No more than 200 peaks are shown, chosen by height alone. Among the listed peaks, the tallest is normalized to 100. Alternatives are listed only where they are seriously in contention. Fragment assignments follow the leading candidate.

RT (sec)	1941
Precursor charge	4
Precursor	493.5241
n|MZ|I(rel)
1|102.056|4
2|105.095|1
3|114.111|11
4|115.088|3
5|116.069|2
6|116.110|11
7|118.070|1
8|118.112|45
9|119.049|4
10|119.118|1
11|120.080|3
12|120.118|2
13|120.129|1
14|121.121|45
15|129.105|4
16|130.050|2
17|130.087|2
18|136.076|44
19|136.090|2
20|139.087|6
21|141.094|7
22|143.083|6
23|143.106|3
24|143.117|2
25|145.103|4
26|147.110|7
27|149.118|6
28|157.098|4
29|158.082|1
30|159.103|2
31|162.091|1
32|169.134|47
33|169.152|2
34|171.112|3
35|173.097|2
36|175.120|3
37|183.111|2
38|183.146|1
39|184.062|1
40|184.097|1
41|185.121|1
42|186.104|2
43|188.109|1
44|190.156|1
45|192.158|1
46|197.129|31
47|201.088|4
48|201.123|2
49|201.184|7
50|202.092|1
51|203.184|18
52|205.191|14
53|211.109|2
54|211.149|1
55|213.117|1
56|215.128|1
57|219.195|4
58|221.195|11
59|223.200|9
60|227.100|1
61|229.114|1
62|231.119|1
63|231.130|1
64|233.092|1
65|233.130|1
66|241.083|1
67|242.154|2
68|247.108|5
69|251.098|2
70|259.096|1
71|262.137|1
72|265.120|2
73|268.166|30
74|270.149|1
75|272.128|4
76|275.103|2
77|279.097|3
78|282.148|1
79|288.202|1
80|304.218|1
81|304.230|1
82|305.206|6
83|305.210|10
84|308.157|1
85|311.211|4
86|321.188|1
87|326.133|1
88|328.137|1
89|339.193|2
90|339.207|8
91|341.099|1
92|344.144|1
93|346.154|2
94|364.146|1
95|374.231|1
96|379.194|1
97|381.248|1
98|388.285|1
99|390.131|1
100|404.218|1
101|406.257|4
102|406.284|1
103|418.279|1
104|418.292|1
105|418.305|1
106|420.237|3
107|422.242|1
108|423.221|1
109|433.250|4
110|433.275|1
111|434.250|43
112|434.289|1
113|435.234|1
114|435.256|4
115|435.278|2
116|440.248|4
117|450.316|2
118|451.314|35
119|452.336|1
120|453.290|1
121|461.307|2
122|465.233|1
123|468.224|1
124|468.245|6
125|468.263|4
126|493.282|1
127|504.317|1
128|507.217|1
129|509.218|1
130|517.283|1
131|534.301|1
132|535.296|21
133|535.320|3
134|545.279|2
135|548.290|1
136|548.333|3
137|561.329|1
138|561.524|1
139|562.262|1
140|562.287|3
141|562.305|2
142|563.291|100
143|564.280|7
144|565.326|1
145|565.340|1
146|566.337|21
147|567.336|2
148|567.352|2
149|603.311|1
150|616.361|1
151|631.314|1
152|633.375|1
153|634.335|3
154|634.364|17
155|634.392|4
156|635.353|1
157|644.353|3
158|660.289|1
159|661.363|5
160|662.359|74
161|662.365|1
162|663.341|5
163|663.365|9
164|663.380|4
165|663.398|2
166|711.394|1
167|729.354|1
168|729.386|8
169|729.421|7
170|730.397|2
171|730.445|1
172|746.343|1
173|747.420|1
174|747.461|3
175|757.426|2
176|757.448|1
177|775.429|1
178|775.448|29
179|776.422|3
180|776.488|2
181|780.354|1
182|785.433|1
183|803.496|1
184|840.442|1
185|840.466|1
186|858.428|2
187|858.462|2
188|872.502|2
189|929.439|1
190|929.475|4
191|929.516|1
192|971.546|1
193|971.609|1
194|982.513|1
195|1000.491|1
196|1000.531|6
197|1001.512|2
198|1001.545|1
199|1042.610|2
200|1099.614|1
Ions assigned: y(1) (451.314); y(2) (566.337); y(3) (729.421); y(4) (858.462); y(5) (929.475); y(6) (1000.531); b(1) (434.250); b(2) (563.291); b(3) (662.359); b(4) (775.448); b(5) (872.502); b(6) (971.546); b(7) (1042.610); y(1)-NH3 (434.289); y(2)-H2O (548.333); y(3)-H2O (711.394); y(4)-H2O (840.442); y(6)-H2O (982.513); b(2)-H2O (545.279); b(3)-H2O (644.353); b(4)-H2O (757.426); a(1) (406.257); a(2) (535.296); a(3) (634.364); internal-VA-CO (143.117); internal-PV-CO (169.134); internal-VA (171.112); internal-PV (197.129); internal-PVA (268.166); internal-YD (279.097); internal-AEY (364.146); internal-IPVA (381.248); internal-PVAAE (468.245); imm. E (102.056); imm. Y (136.076); intact tag (305.210); tag reporter (114.111); tag reporter (116.110); tag reporter (118.112); tag reporter (119.118); tag reporter (120.118); tag reporter (121.121); b(1) 13C (435.256); y(2) 13C (567.336); b(3) 13C (663.365)
Rank 1: [iTRAQ8plex]-EEVIPVAAEYDK[iTRAQ8plex] [0.99]
PTMs: an iTRAQ 8-plex tag on the N-terminus and an iTRAQ 8-plex tag on K12; Monoisotopic mass: 1970.0822 Da; Error: -7.5 ppm; Explained intensity: 66%; Cleavages seen: 11 of 11; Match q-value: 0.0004; Precursor neutral mass: 1970.067 Da; Stretches of unproven order: none

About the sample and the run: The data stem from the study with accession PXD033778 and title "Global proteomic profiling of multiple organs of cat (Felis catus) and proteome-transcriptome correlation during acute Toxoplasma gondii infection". Species of origin: Felis catus. Sample details: time: 7 days post-infection. Proteolysis: trypsin. Instrument: TripleTOF 5600.